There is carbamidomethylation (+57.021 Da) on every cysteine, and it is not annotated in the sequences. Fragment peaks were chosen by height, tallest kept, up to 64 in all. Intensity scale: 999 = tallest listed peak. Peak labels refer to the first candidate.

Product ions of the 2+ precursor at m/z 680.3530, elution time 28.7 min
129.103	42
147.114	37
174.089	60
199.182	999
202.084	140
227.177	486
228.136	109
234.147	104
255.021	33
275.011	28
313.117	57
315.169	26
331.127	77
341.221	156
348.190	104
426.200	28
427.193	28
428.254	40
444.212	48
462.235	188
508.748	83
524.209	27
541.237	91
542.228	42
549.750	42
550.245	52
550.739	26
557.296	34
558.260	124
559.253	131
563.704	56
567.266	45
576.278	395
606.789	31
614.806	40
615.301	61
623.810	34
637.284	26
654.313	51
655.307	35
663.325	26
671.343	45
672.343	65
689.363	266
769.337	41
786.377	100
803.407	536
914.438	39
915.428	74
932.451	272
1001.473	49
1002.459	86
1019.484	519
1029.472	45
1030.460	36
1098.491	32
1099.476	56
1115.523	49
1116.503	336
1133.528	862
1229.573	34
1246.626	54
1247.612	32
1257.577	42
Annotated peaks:
  129.103 y1-H2O
  147.114 y1
  174.089 internal-NS-CO
  199.182 a2
  202.084 internal-NS
  227.177 b2
  228.136 internal-LN
  234.147 y2
  313.117 internal-NSE-H2O
  315.169 internal-LNS
  331.127 internal-NSE
  341.221 b3
  348.190 y3
  428.254 b4
  444.212 internal-LNSE
  462.235 y4
  557.296 b5
  559.253 y5-NH3
  567.266 y10^2
  576.278 y5
  614.806 y11-H2O^2
  615.301 y11-NH3^2
  623.810 y11^2
  654.313 b6-NH3
  671.343 b6
  689.363 y6
  786.377 y7-NH3
  803.407 y7
  914.438 y8-H2O
  915.428 y8-NH3
  932.451 y8
  1001.473 y9-H2O
  1002.459 y9-NH3
  1019.484 y9
  1115.523 y10-H2O
  1116.503 y10-NH3
  1133.528 y10
First choice: LLNSENLNNNSK
Reliability: near certain
Mods: none
Elemental formula: C55H94N18O22
Mass error: +9.1 ppm
Bond coverage: 11 of 11
Species: Homo sapiens
Neutral mass: 1358.691 Da

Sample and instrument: Sample: Homo sapiens. Fragmentation mode: HCD.